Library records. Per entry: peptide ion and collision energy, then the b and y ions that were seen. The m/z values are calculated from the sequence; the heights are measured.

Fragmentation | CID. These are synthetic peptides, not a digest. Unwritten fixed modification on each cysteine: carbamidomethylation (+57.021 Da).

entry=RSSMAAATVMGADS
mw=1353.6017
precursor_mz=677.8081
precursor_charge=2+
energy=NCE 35
idx,m/z,Int.,ion
1,221.077,34,y2
2,244.140,35,b2
3,292.114,11,y3
4,331.172,86,b3
5,338.166,6,b7++
6,349.135,115,y4
7,438.224,127,b9++
8,462.213,137,b4
9,480.176,491,y5
10,503.744,148,b10++
11,532.255,370,b11++
12,533.250,131,b5
13,567.773,456,b12++
14,579.244,202,y6
15,604.287,270,b6
16,625.287,999,b13++
17,675.324,2,b7
18,751.329,137,y8
19,776.372,310,b8
20,822.366,61,y9
21,875.440,982,b9
22,893.403,39,y10
23,1006.481,505,b10
24,1024.444,10,y11
25,1063.502,82,b11
26,1111.476,15,y12
27,1134.539,173,b12
28,1249.566,1,b13

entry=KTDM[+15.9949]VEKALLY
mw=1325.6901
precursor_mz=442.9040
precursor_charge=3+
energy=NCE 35
idx,m/z,Int.,ion
1,173.092,2,b3++
2,182.081,172,y1
3,230.150,1,b2
4,246.610,6,b4++
5,295.165,23,y2
6,296.144,12,b5++
7,345.177,6,b3
8,360.665,9,b6++
9,368.716,3,y6++
10,408.249,4,y3
11,418.250,9,y7++
12,460.231,5,b8++
13,479.286,2,y4
14,492.212,15,b4
15,516.773,52,b9++
16,549.281,2,y9++
17,573.315,999,b10++
18,591.281,24,b5
19,599.805,3,y10++
20,607.381,20,y5
21,720.323,32,b6
22,736.424,10,y6
23,835.492,2,y7
24,848.418,1,b7
25,1032.539,1,b9

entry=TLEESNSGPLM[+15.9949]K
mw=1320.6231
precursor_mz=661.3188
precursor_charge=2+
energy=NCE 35
idx,m/z,Int.,ion
1,215.139,220,b2
2,294.148,185,y2
3,344.182,178,b3
4,381.694,8,y7++
5,407.232,30,y3
6,425.210,28,y8++
7,473.224,228,b4
8,504.285,835,y4
9,554.253,725,y10++
10,560.256,115,b5
11,561.307,755,y5
12,610.795,114,y11++
13,648.339,465,y6
14,674.299,66,b6
15,761.331,198,b7
16,762.381,438,y7
17,818.353,188,b8
18,849.413,752,y8
19,915.405,15,b9
20,978.456,737,y9
21,1028.490,116,b10
22,1107.499,999,y10
23,1175.525,196,b11
24,1220.583,3,y11

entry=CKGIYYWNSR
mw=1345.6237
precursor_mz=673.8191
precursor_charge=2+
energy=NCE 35
idx,m/z,Int.,ion
1,262.151,20,y2
2,289.133,147,b2
3,346.154,84,b3
4,363.172,1,y5++
5,376.194,66,y3
6,393.186,3,b6++
7,444.704,2,y6++
8,459.238,225,b4
9,486.226,14,b7++
10,501.246,27,y7++
11,543.247,13,b8++
12,562.273,213,y4
13,586.763,9,b9++
14,593.804,54,y9++
15,622.302,130,b5
16,725.337,422,y5
17,785.365,84,b6
18,888.400,999,y6
19,971.444,37,b7
20,1001.484,152,y7
21,1058.505,926,y8
22,1085.487,14,b8
23,1172.519,19,b9
24,1186.600,2,y9

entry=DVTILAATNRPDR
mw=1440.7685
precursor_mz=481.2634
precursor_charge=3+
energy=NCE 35
idx,m/z,Int.,ion
1,175.119,20,y1
2,194.103,1,y3++
3,215.103,96,b2
4,272.154,4,y4++
5,290.146,1,y2
6,316.150,29,b3
7,329.175,9,y5++
8,379.699,29,y6++
9,387.199,15,y3
10,415.217,58,y7++
11,429.234,40,b4
12,450.736,122,y8++
13,507.278,285,y9++
14,528.296,18,b10++
15,542.318,30,b5
16,543.300,7,y4
17,563.820,155,y10++
18,576.822,5,b11++
19,613.356,20,b6
20,614.344,999,y11++
21,634.336,3,b12++
22,684.393,6,b7
23,785.440,6,b8
24,829.427,1,y7
25,899.483,1,b9

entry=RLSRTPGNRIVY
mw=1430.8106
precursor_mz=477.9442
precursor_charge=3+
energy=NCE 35
idx,m/z,Int.,ion
1,179.116,2,b3++
2,182.081,422,y1
3,257.166,527,b4++
4,270.192,88,b2
5,281.150,109,y2
6,307.690,214,b5++
7,332.692,101,y5++
8,356.217,17,b6++
9,357.224,80,b3
10,361.203,20,y6++
11,384.727,805,b7++
12,394.234,42,y3
13,409.730,229,y7++
14,441.749,115,b8++
15,513.326,20,b4
16,519.799,151,b9++
17,538.304,83,y9++
18,550.335,63,y4
19,581.820,343,y10++
20,614.373,9,b5
21,625.876,25,b11++
22,638.362,999,y11++
23,664.378,148,y5
24,711.426,3,b6
25,721.399,99,y6
26,768.448,2,b7
27,818.452,499,y7
28,882.490,6,b8
29,919.500,109,y8
30,1075.601,4,y9

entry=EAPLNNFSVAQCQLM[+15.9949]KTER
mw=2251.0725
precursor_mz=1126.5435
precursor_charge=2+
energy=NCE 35
idx,m/z,Int.,ion
1,405.209,72,y3
2,411.224,6,b4
3,525.267,4,b5
4,533.304,46,y4
5,605.289,6,y9++
6,639.310,24,b6
7,640.808,19,y10++
8,680.340,72,y5
9,690.342,5,y11++
10,733.858,25,y12++
11,786.378,32,b7
12,793.424,59,y6
13,807.392,28,y13++
14,864.414,96,y14++
15,873.410,14,b8
16,921.435,152,y15++
17,921.482,152,y7
18,924.443,16,b16++
19,972.479,48,b9
20,977.977,17,y16++
21,1026.504,999,y17++
22,1039.488,30,b18++
23,1043.516,36,b10
24,1062.022,125,y18++
25,1081.513,172,y8
26,1171.574,14,b11
27,1209.571,117,y9
28,1280.609,342,y10
29,1331.605,17,b12
30,1379.677,114,y11
31,1459.663,9,b13
32,1466.709,214,y12
33,1572.748,11,b14
34,1613.777,61,y13
35,1719.783,14,b15
36,1727.820,17,y14
37,1841.863,13,y15
38,1948.926,12,b17
39,1954.947,1,y16